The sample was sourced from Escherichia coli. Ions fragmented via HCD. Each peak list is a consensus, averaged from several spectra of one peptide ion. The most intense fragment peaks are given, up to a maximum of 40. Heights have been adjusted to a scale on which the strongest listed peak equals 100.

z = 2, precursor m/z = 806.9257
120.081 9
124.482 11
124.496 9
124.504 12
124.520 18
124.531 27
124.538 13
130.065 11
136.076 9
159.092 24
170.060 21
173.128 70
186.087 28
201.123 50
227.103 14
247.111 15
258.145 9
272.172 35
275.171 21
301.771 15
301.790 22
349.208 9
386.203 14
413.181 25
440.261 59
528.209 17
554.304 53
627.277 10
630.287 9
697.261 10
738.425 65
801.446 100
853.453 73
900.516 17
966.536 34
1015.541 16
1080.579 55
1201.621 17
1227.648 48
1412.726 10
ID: SLGQFNLDGI[Methyl]NPAPR, probability 99%
Theoretical neutral mass: 1611.8369 Da
Share of listed intensity explained: 57%
Taxon: Escherichia coli
Annotated peaks: 120.081: imm F | 173.128: a2 | 186.087: int. GQ | 201.123: b2 | 258.145: b3 | 272.172: y2 | 386.203: b4 | 440.261: y4 | 554.304: y5 | 630.287: b6-NH3 | 738.425: y7 | 853.453: y8 | 966.536: y9 | 1080.579: y10 | 1227.648: y11 | 1412.726: y13